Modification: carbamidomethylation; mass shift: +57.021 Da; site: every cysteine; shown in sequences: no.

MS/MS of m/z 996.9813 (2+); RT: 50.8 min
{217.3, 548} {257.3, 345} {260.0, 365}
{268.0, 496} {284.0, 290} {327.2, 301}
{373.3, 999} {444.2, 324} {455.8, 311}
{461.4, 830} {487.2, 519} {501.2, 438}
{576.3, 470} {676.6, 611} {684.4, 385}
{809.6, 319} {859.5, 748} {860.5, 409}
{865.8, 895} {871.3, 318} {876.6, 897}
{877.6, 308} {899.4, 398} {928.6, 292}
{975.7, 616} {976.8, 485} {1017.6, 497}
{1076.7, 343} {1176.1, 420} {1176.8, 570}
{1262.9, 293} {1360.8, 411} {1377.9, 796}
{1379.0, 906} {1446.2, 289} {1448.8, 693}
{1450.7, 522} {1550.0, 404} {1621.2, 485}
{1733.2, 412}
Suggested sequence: IMQATADSVTVQTADGEQK - 99%
PTMs: none
Explained intensity: 44%
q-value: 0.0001
From protein: NADH dehydrogenase II (DR_0950, Q9RVS2)
Position in protein: 217-235
Protein's organism: Deinococcus radiodurans
Measured neutral mass: 1991.948 Da
Ion assignments: 461.4 (y4); 576.3 (y5); 876.6 (y8); 975.7 (y9); 1076.7 (y10); 1262.9 (y12); 1377.9 (y13); 1448.8 (y14); 1550.0 (y15); 1621.2 (y16); 373.3 (b3); 444.2 (b4); 257.3 (y2-H2O); 217.3 (a2); 877.6 (y8 13C); 976.8 (y9 13C)

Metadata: Source organism: Deinococcus radiodurans R1 = ATCC 13939 = DSM 20539. Enzymatic digestion was performed using trypsin. Fragment ions were generated by HCD. Fragment masses are of low resolution, good to about 0.5 m/z.